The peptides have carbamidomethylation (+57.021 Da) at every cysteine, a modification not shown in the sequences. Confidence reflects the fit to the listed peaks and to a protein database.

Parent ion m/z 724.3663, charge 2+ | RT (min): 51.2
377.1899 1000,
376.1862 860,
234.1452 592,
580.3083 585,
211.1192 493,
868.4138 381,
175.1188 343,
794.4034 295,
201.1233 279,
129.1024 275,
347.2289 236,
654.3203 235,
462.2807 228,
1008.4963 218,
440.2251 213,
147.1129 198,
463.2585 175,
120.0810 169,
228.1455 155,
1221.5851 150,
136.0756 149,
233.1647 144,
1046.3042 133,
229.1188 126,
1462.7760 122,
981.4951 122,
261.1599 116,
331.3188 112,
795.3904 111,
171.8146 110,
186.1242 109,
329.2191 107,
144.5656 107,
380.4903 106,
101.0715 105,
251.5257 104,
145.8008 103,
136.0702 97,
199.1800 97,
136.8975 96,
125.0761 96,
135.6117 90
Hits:
  ARPDVDVDIYER, 90%
Modified residues: none
Calculated mass: 1446.7103 Da
Mass error: +5.3 ppm
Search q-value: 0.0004
From protein: NADPH:adrenodoxin oxidoreductase, mitochondrial (fdxr, A0A8C4DV11)
Species: Dicentrarchus labrax
Measured neutral mass: 1446.718 Da
Order not fixed by the main ion series: A1-R2, P3-D4, V5-D6, V7-D8, Y10-E11
What each peak is:
377.1899 1000 (unknown),
376.1862 860 (unknown),
234.1452 592 (unknown),
580.3083 585 (y4),
211.1192 493 (b2-NH3),
868.4138 381 (b8),
175.1188 343 (y1),
794.4034 295 (y6),
201.1233 279 (unknown),
129.1024 275 (unknown),
347.2289 236 (unknown),
654.3203 235 (b6),
462.2807 228 (unknown),
1008.4963 218 (y8),
440.2251 213 (b4),
147.1129 198 (unknown),
463.2585 175 (unknown),
120.0810 169 (unknown),
228.1455 155 (b2),
1221.5851 150 (unknown),
136.0756 149 (Y immonium),
233.1647 144 (unknown),
1046.3042 133 (unknown),
229.1188 126 (unknown),
1462.7760 122 (unknown),
981.4951 122 (b9),
261.1599 116 (unknown),
331.3188 112 (unknown),
795.3904 111 (unknown),
171.8146 110 (unknown),
186.1242 109 (unknown),
329.2191 107 (unknown),
144.5656 107 (unknown),
380.4903 106 (unknown),
101.0715 105 (unknown),
251.5257 104 (unknown),
145.8008 103 (unknown),
136.0702 97 (unknown),
199.1800 97 (unknown),
136.8975 96 (unknown),
125.0761 96 (unknown),
135.6117 90 (unknown)

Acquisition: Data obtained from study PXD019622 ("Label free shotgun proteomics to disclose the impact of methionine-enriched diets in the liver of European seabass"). Sample species: Dicentrarchus labrax. Recorded for this sample: material: liver; time: 85 days of feeding. The protein sample was treated with trypsin for digestion. The instrument was Q Exactive.